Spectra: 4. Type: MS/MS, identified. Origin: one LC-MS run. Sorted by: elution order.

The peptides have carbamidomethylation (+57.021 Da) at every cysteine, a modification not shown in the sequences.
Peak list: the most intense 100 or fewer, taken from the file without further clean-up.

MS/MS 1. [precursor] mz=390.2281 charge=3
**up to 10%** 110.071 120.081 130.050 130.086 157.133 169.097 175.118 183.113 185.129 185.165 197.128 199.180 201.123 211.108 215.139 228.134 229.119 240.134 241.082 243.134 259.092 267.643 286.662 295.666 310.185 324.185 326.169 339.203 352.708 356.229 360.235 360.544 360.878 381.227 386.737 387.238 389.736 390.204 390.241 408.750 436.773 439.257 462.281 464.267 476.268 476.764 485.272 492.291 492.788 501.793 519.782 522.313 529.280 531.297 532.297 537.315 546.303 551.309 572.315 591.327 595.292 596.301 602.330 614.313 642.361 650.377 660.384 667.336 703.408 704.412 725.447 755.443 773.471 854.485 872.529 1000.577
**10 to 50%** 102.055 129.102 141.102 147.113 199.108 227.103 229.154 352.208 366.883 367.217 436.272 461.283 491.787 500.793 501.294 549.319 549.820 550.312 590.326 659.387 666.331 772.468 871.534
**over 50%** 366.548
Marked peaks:
ion	m/z
y1 +K	147.113
y4 +RNE	546.303
y5 +L	659.387
y6 +I	772.468
y6++	386.737
y7 +V	871.534
y7++	436.272
y8 +E	1000.577
y8++	500.793
y9++ +P	549.319
y9+++	366.548
b2 +AP	169.097
y1-H2O	129.102
y1-NH3	130.086
y5-NH3	642.361
y6-NH3	755.443
y8-H2O++	491.787
a2	141.102
int. PEV	326.169
int. PEVI	439.257
Imm-E	102.055
y9+++ 13C	366.883
y9+++ 13C2	367.217
y6++ 13C	387.238
y7++ 13C	436.773
y8-H2O++ 13C	492.291
y8++ 13C	501.294
y8++ 13C2	501.793
y9++ 13C	549.820
y5 13C	660.384
y6 13C	773.471
Possible identities: {"APEVILRNEK": 0.99}
Modifications: none; Matched intensity: 55%; Bonds covered: 7 of 9; Neutral mass: 1167.662 Da

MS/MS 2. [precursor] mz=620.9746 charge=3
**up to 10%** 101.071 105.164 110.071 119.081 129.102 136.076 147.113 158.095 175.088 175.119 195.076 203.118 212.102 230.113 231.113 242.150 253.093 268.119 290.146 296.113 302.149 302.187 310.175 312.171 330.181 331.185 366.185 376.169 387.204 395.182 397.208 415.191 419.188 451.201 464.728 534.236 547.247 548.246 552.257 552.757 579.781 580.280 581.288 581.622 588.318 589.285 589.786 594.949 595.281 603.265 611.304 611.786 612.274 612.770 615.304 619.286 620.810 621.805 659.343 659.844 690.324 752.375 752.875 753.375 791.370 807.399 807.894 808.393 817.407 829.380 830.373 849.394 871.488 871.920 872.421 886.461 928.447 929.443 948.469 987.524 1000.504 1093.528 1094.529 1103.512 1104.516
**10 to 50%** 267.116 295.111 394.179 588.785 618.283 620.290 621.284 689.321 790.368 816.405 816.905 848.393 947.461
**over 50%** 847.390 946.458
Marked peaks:
ion	m/z
y1 +K	147.113
y2 +Y	310.175
y3 +S	397.208
y11++	659.343
y13++ +GE	752.375
y14++ +Q	816.405
b2 +TQ	230.113
b4 +QG	415.191
y1-H2O	129.102
y14-H2O++	807.399
y14-NH3++	807.894
y15-NH3++	871.920
b2-H2O	212.102
a3	330.181
parent-NH3+++	615.304
Imm-Q	101.071
Imm-Y	136.076
a3 13C	331.185
y11++ 13C	659.844
y13++ 13C	752.875
y13++ 13C2	753.375
y14-NH3++ 13C	808.393
y14++ 13C	816.905
y14++ 13C2	817.407
y15-NH3++ 13C	872.421
Possible identities: {"TQQGEPERAPEQISYK": 0.90}
Modifications: none; Matched intensity: 16%; Bonds covered: 7 of 15; Neutral mass: 1859.902 Da
Further peaks fit a co-eluting peptide: M[Oxidation]FVGTAAQEDR (2+, m/z 620.78): y1 175.119, y2 290.146, b2 295.111, b3 394.179, y3 419.188, b4 451.201, y4 547.247, y5 618.283, y6 689.321, y7 790.368, y8 847.390, y9 946.458, y10 1093.528

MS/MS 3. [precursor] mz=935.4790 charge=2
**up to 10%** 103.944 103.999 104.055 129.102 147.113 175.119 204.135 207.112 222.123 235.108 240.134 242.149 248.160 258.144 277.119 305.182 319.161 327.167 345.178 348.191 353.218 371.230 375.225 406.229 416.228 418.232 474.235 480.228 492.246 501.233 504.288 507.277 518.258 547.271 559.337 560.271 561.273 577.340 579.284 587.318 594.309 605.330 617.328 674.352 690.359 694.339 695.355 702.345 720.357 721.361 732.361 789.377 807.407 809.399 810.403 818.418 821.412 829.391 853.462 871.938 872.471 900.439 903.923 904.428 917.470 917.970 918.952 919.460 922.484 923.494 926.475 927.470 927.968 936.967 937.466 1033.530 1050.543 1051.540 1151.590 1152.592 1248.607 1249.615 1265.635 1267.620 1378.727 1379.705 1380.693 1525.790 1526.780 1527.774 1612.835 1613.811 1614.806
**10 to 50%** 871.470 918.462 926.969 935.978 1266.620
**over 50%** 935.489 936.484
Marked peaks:
ion	m/z
y1 +K	147.113
y2 +T	248.160
y3 +G	305.182
y4 +T	406.229
y5 +T	507.277
y6 +S	594.309
y7 +T	695.355
y8 +N	809.399
y9 +L	922.484
y10 +Q	1050.543
y11 +T	1151.590
y12 +N	1265.635
y13 +L	1378.727
y14 +F	1525.790
b2 +EK	258.144
b3 +S	345.178
b4 +F	492.246
b5 +L	605.330
y1-H2O	129.102
y12-NH3	1248.607
b2-H2O	240.134
b3-H2O	327.167
b4-H2O	474.235
b5-H2O	587.318
b6-NH3	702.345
parent-H2O++	926.475
parent-NH3++	926.969
int. SFL	348.191
y8 13C	810.403
y9 13C	923.494
parent-NH3++ 13C	927.470
parent-NH3++ 13C2	927.968
y10 13C	1051.540
y11 13C	1152.592
y12-NH3 13C	1249.615
Possible identities: {"EKSFLNTQLNTSTTGTK": 0.99}
Modifications: none; Matched intensity: 20%; Bonds covered: 15 of 16; Neutral mass: 1868.943 Da

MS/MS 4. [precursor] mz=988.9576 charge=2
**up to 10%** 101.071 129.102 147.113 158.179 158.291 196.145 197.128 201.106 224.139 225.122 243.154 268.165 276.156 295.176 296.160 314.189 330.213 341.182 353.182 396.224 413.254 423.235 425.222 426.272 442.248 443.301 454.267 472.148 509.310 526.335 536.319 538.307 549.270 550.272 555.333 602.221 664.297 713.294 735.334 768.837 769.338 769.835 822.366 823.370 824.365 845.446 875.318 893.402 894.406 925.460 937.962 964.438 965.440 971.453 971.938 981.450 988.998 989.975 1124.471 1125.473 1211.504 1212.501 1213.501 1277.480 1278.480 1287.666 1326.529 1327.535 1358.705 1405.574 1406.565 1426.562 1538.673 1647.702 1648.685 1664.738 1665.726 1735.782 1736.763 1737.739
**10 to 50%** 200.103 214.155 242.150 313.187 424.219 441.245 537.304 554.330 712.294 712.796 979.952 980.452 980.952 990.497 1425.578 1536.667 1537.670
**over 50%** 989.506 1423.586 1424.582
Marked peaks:
ion	m/z
y1 +K	147.113
y2 +E	276.156
y4 +CL	549.270
y5 +D	664.297
y6 +A	735.334
y7 +S	822.366
y8 +A	893.402
y9 +A	964.438
y10 +C	1124.471
y11 +S	1211.504
y12 +D	1326.529
y13 +P	1423.586
y13++	712.294
y14 +L	1536.667
y14++	768.837
y15 +Q	1664.738
b2 +QL	242.150
b3 +A	313.187
b4 +Q	441.245
b5 +L	554.330
y1-H2O	129.102
y13-H2O	1405.574
y15-NH3	1647.702
b2-H2O	224.139
b2-NH3	225.122
b3-H2O	295.176
b3-NH3	296.160
b4-H2O	423.235
b4-NH3	424.219
b5-H2O	536.319
b5-NH3	537.304
a1	101.071
a2	214.155
a4	413.254
a5	526.335
parent-H2O++	979.952
parent-NH3++	980.452
int. AQ	200.103
int. LAQL	426.272
int. PDSCAA	602.221
int. AQ 13C	201.106
b2 13C	243.154
b3 13C	314.189
b4-NH3 13C	425.222
b4 13C	442.248
b5-NH3 13C	538.307
y4 13C	550.272
b5 13C	555.333
y13++ 13C	712.796
y13++ 13C2	713.294
y14++ 13C	769.338
y14++ 13C2	769.835
y7 13C	823.370
y8 13C	894.406
y9 13C	965.440
parent-NH3++ 13C	980.952
parent-NH3++ 13C2	981.450
y10 13C	1125.473
y11 13C	1212.501
y11 13C2	1213.501
y12 13C	1327.535
y13 13C	1424.582
y13 13C2	1425.578
y14 13C	1537.670
y14 13C2	1538.673
Possible identities: {"QLAQLPDSCAASADCLEK": 0.99}
Modifications: only the fixed ones; Matched intensity: 78%; Bonds covered: 15 of 17; Neutral mass: 1975.901 Da

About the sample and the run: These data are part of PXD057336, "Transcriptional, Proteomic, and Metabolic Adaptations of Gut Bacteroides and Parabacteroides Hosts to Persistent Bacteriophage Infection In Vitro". Peptides were produced with trypsin as the protease. Mass spectrometer Orbitrap Exploris 480, fragmentation HCD.